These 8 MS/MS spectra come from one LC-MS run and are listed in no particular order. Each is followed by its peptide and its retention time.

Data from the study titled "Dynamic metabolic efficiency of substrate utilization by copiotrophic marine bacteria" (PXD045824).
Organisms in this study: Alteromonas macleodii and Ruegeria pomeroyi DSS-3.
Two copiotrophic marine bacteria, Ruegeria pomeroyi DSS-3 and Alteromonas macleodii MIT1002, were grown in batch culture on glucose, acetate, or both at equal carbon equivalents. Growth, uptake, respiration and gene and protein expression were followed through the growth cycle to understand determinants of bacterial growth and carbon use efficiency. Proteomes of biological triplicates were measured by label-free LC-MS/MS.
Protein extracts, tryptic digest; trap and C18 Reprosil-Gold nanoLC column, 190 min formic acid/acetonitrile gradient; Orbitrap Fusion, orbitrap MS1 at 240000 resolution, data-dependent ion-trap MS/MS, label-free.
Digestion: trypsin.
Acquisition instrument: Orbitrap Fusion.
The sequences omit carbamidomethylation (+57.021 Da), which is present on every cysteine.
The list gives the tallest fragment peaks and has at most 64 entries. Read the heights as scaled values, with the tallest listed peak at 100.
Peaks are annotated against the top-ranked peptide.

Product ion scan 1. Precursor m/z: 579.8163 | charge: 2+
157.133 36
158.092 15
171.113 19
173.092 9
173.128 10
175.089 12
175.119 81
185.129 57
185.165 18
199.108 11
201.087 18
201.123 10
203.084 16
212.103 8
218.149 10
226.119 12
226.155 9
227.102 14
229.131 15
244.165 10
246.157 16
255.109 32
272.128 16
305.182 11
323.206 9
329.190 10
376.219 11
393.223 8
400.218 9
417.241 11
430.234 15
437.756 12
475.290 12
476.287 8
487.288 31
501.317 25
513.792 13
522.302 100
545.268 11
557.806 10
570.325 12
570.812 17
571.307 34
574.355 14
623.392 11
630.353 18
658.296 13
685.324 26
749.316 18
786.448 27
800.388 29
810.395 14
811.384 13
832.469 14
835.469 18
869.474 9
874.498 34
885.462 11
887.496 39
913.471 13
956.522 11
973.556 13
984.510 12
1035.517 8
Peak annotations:
- y1+, 175.119
- y2+, 246.157
- y5+, 501.317
- y6+, 630.353
- y8+, 786.448
- y9+, 887.496
- y10++, 522.302
- b8+, 800.388
- b9+, 913.471
- b10+, 984.510
- y1-NH3+, 158.092
- y2-NH3+, 229.131
- y9-H2O+, 869.474
- y10-NH3++, 513.792
- b2-NH3+, 255.109
- a10+, 956.522
- prec-H2O++, 570.812
- prec-NH3++, 571.307
- internal-EA-CO, 173.092
- internal-EA, 201.087
Interpretation: DRTGVEAALAR, probability 99%
Another precursor seems to contribute: LAVGDKVVASAK, charge 2, m/z 579.35; its peaks: b2+ 185.129, y2+ 218.149, y3+ 305.182, y4+ 376.219, y5+ 475.290, y6+ 574.355, y9+ 874.498
tR = 50.8 min

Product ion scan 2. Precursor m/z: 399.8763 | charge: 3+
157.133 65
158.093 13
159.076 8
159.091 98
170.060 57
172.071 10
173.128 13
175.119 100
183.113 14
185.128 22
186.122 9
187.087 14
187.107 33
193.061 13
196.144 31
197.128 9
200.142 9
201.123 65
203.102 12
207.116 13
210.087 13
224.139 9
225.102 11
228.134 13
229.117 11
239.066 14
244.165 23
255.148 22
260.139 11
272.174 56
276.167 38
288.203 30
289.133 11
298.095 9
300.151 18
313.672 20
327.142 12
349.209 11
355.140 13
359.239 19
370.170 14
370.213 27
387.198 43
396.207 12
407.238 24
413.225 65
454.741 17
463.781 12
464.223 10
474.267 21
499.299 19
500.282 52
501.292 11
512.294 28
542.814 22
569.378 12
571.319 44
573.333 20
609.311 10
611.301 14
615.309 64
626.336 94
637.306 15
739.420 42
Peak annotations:
- y1+, 175.119
- y2+, 276.167
- y3+, 413.225
- y3++, 207.116
- y4+, 512.294
- y5+, 626.336
- y5++, 313.672
- y6+, 739.420
- y6++, 370.213
- b2+, 172.071
- y1-NH3+, 158.093
- y5-NH3+, 609.311
- y7-NH3++, 454.741
- immonium W, 159.091
Interpretation: NGTWINVHTR, probability 99%
tR = 56.4 min

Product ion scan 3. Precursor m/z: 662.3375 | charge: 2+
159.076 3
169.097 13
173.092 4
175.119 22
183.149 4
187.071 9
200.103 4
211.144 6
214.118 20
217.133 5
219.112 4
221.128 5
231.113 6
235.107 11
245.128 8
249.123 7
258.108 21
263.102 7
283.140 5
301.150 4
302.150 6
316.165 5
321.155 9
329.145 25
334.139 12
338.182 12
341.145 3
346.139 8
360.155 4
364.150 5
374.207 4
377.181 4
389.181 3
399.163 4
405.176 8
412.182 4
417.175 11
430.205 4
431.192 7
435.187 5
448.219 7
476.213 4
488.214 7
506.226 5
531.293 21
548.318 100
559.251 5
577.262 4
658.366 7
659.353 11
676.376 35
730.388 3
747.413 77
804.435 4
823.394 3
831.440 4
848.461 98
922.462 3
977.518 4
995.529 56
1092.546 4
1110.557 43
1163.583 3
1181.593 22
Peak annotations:
- y1+, 175.119
- y2+, 338.182
- y4+, 548.318
- y5+, 676.376
- y6+, 747.413
- y6++, 374.207
- y7+, 848.461
- y8+, 995.529
- y9+, 1110.557
- y10+, 1181.593
- b3+, 214.118
- b4+, 329.145
- b5+, 476.213
- b6+, 577.262
- y2-NH3+, 321.155
- y4-NH3+, 531.293
- y5-NH3+, 659.353
- y6-NH3+, 730.388
- y7-NH3+, 831.440
- y8-H2O+, 977.518
- y9-H2O+, 1092.546
- y10-H2O+, 1163.583
- b6-H2O+, 559.251
- a4+, 301.150
- a5+, 448.219
- internal-AD-CO, 159.076
- internal-TA, 173.092
- internal-PL-CO, 183.149
- internal-AD, 187.071
- internal-AQ, 200.103
- internal-PL, 211.144
- internal-FT-CO, 221.128
- internal-FT-H2O, 231.113
- internal-DF-CO, 235.107
- internal-FT, 249.123
- internal-AAD, 258.108
- internal-DF, 263.102
- internal-ADF, 334.139
- internal-DFT-H2O, 346.139
- internal-DFT, 364.150
- internal-AADF, 405.176
- internal-ADFT, 435.187
Interpretation: AAADFTAQPLYR, probability 99%
tR = 73.9 min

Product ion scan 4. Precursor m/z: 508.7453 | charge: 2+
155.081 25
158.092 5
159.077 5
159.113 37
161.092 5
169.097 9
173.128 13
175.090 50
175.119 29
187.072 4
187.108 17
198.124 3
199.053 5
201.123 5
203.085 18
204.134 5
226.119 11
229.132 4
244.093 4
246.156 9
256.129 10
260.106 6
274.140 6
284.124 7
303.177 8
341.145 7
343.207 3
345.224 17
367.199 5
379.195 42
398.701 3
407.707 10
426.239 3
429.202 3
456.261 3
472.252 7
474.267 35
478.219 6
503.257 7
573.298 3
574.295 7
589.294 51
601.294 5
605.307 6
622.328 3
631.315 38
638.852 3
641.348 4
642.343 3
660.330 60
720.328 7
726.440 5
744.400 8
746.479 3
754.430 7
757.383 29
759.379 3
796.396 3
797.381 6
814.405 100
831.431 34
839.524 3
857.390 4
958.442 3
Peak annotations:
- y1+, 175.119
- y2+, 246.156
- y3+, 345.224
- y4+, 474.267
- y5+, 589.294
- y6+, 660.330
- y7+, 757.383
- y7++, 379.195
- y8+, 814.405
- y8++, 407.707
- b2+, 203.085
- b3+, 260.106
- y1-NH3+, 158.092
- y2-NH3+, 229.132
- y4-H2O+, 456.261
- y8-H2O+, 796.396
- y8-NH3+, 797.381
- y8-H2O++, 398.701
- a2+, 175.090
- internal-GP, 155.081
- internal-AD-CO, 159.077
- internal-PA, 169.097
- internal-AD, 187.072
- internal-GPA, 226.119
- internal-PAD, 284.124
- internal-GPAD, 341.145
Interpretation: AMGPADEVAR, probability 99%
tR = 44.4 min

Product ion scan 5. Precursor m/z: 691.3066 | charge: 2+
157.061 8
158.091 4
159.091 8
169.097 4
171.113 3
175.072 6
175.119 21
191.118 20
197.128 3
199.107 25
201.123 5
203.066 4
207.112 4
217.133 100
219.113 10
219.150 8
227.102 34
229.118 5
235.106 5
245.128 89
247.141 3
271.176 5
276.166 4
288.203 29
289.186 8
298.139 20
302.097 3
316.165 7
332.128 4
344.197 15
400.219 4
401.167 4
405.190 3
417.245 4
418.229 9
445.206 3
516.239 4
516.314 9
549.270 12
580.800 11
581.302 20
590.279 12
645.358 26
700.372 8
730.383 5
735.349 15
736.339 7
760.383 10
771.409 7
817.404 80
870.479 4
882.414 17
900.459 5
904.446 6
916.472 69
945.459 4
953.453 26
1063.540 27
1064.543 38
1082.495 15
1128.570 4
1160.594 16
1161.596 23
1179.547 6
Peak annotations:
- y3+, 289.186
- y4+, 418.229
- y5+, 549.270
- y6+, 735.349
- y7+, 882.414
- y8+, 953.453
- y9+, 1082.495
- y10+, 1179.547
- y10++, 590.279
- b2+, 203.066
- y2-NH3+, 201.123
- y3-H2O+, 271.176
- y4-H2O+, 400.219
- a2+, 175.072
- immonium W, 159.091
Interpretation: SDPEAFWMEAAK, probability 99%
Another precursor seems to contribute: FAPFVGDEVELR, charge 2, m/z 689.85; its peaks: y1+ 175.119, b2+ 219.113, y2+ 288.203, b3+ 316.165, y3+ 417.245, y4+ 516.314, y5+ 645.358, y6+ 760.383, y7+ 817.404, y8+ 916.472, y9+ 1063.540, y10+ 1160.594
tR = 100.0 min

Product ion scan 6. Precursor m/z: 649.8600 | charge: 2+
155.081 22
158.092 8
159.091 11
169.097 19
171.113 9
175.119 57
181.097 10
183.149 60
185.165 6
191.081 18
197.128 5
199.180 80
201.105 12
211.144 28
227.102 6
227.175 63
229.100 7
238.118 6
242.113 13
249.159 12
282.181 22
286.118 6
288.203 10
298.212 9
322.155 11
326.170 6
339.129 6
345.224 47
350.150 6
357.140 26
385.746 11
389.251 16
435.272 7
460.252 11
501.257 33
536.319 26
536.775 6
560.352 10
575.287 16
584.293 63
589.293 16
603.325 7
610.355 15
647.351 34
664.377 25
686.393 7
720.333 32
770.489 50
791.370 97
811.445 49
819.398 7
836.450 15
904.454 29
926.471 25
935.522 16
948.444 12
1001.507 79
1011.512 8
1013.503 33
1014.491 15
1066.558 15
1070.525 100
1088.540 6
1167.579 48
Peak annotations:
- y1+, 175.119
- y2+, 288.203
- y3+, 345.224
- y4+, 460.252
- y5+, 589.293
- y6+, 720.333
- y7+, 791.370
- y8+, 904.454
- y9+, 1001.507
- y9++, 501.257
- y10++, 536.775
- b2+, 227.175
- b3+, 298.212
- b10+, 1011.512
- y1-NH3+, 158.092
- a2+, 199.180
- internal-IAP, 282.181
Interpretation: LIAPIAMEDGLR, probability 99%
Another precursor seems to contribute: MPGSDFQFTIR, charge 2, m/z 649.81; its peaks: b2+ 229.100, y3+ 389.251, y4+ 536.319, y5+ 664.377, y6+ 811.445, y7+ 926.471, y8+ 1013.503, y9+ 1070.525, y10+ 1167.579
tR = 96.2 min

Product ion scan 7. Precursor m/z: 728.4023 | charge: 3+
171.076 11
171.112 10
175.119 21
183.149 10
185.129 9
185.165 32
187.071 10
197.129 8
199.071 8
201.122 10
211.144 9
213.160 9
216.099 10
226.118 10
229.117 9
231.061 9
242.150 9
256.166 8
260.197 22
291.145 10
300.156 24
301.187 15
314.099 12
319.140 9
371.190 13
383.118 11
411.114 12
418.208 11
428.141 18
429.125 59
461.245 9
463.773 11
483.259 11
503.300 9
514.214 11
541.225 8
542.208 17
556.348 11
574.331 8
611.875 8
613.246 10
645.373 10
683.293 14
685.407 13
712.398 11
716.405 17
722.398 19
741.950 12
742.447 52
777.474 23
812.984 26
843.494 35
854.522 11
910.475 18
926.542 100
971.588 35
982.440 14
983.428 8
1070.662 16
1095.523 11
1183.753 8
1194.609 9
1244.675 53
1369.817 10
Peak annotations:
- y2+, 260.197
- y7+, 742.447
- y8+, 843.494
- y9+, 971.588
- y10+, 1070.662
- y11+, 1183.753
- y13+, 1369.817
- y13++, 685.407
- y14++, 741.950
- y15++, 777.474
- y16++, 812.984
- b2+, 216.099
- b2-NH3+, 199.071
- b3-NH3+, 314.099
- b4-H2O+, 428.141
- b4-NH3+, 429.125
- b5-H2O+, 541.225
- b5-NH3+, 542.208
- b6-NH3+, 613.246
- b7-H2O+, 683.293
- b10-H2O+, 982.440
- b10-NH3+, 983.428
- b11-H2O+, 1095.523
- b12-H2O+, 1194.609
- prec-H2O+++, 722.398
- internal-LG, 171.112
- internal-LA, 185.129
- internal-LV-CO, 185.165
- internal-GE, 187.071
- internal-DL-CO, 201.122
- internal-LV, 213.160
- internal-DL, 229.117
- internal-DD, 231.061
- internal-ALG, 242.150
- internal-LAA, 256.166
- internal-DLA, 300.156
- internal-DLAA, 371.190
- internal-PTANV, 483.259
Interpretation: QSDDLAALGELVKTPTANVIK, probability 99%
tR = 110.1 min

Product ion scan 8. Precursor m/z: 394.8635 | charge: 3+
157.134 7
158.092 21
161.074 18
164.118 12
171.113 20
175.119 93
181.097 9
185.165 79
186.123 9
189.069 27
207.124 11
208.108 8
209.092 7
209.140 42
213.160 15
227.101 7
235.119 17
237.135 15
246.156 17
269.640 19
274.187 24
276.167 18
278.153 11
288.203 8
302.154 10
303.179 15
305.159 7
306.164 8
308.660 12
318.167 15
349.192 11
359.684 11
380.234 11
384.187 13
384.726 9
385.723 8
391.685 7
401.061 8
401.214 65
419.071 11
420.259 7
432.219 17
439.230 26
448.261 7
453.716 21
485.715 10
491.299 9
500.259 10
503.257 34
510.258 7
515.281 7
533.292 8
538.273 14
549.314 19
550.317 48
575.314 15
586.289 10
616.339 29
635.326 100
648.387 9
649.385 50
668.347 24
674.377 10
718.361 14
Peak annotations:
- y1+, 175.119
- y4+, 538.273
- y4++, 269.640
- y5+, 635.326
- y5++, 318.167
- y8++, 485.715
- b2+, 213.160
- b7++, 391.685
- y1-NH3+, 158.092
- y3-NH3+, 384.187
- y6-CH4SO+, 718.361
- y8-CH4SO++, 453.716
- a2+, 185.165
- internal-LGM, 302.154
Interpretation: VLGMM[Oxidation]PHPER, probability 90%; alternatively VLGM[Oxidation]MPHPER, probability 5%
The site of the modification is ambiguous.
tR = 45.1 min